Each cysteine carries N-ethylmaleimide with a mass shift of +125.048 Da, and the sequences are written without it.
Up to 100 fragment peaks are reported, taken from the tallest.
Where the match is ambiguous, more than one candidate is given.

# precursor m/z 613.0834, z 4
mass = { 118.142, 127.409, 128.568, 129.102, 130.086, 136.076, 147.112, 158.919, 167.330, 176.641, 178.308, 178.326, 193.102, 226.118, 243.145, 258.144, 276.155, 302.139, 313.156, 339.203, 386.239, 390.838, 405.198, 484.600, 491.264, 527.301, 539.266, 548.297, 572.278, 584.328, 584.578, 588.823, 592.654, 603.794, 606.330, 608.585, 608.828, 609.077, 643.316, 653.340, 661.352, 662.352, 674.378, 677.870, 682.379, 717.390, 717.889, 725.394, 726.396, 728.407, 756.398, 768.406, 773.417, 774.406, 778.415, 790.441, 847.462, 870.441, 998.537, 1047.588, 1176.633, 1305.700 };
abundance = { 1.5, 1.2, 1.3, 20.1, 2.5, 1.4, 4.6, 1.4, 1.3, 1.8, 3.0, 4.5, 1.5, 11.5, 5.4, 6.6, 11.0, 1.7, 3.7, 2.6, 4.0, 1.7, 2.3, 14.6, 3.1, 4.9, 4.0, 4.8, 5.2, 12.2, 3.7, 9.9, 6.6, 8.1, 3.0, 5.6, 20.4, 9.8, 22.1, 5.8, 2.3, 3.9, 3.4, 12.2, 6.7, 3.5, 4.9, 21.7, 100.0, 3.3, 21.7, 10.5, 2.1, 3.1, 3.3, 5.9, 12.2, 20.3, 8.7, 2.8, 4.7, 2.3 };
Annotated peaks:
y13++	726.396
b7	643.316
b21+++	725.394
b8	756.398
p-NH3++++	608.828
b9	870.441
y1-H2O	129.102
y13+++	484.600
y12++	677.870
y22++++	584.328
y15++	847.462
y2	276.155
b22+++	768.406
p-NH3++++ isotope	609.077
b10	998.537
b20+++	682.379
y2-H2O	258.144
b17+++	592.654
y14++	790.441
p-H2O++++	608.585
int NK	243.145
b6	572.278
y14+++	527.301
y13-NH3++	717.889
b11++	548.297
y1	147.112
b7-H2O++	313.156
y22++++ isotope	584.578
y13-H2O++	717.390
y6	674.378
a8	728.407
b10-NH3++	491.264
y1-NH3	130.086
y3	405.198
Ranked matches:
- DRGAATALNKPPSRKPDAVVEEK (highly likely, 90%)
Mods: none; Calculated mass: 2448.3085 Da; Precursor error: -1.6 ppm; Intensity explained: 81%; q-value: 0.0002; Stretches of unproven order: R2-T6, P12-D17, A18-V20

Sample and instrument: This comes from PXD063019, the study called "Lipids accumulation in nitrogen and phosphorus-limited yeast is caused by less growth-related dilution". Species listed for the study: Yarrowia lipolytica and Rhodotorula toruloides. Conditions of this sample: strain: IFO0880; material: cells; method: label-free data-dependent acquisition, Orbitrap Fusion Lumos. Enzyme used for proteolysis: trypsin. The method of fragmentation was HCD.